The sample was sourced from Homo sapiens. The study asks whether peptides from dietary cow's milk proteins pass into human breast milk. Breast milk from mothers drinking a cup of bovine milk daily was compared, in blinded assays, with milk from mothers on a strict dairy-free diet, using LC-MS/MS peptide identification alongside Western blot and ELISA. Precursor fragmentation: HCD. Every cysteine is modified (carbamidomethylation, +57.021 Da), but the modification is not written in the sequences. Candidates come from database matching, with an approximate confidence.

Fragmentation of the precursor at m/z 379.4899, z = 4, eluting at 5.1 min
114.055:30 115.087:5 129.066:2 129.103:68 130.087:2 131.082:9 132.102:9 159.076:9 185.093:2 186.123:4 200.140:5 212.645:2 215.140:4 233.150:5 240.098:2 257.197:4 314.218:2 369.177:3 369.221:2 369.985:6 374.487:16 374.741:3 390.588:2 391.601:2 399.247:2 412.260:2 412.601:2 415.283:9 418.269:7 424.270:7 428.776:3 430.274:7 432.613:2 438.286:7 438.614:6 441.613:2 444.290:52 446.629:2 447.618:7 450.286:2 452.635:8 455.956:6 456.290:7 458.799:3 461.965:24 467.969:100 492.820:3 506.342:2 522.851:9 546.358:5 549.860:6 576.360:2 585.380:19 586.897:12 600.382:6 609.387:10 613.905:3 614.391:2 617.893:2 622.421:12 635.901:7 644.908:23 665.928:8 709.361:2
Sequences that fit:
1) [Acetyl]-AASAKKKNKKGKTI: almost certain, 99%
Modified residues: acetylation on the N-terminus
Calculated monoisotopic mass: 1513.9304 Da
Precursor error: +0.1 ppm
Matched intensity: 51%
Source protein: Eukaryotic translation initiation factor 4B (EIF4B, P23588)
Precursor neutral mass: 1513.930 Da
Matched peaks:
* 132.102 = y1
* 233.150 = y2
* 418.269 = y4
* 546.358 = y5
* 458.799 = y8++
* 522.851 = y9++
* 586.897 = y10++
* 391.601 = y10+++
* 622.421 = y11++
* 415.283 = y11+++
* 665.928 = y12++
* 444.290 = y12+++
* 467.969 = y13+++
* 114.055 = b1
* 185.093 = b2
* 215.140 = y2-H2O
* 450.286 = y8-NH3++
* 613.905 = y11-NH3++
* 131.082 = int(AS-CO)
* 159.076 = int(AS)
* 186.123 = int(KG)
* 200.140 = int(AK)
* 257.197 = int(KK)
* 314.218 = int(KKG)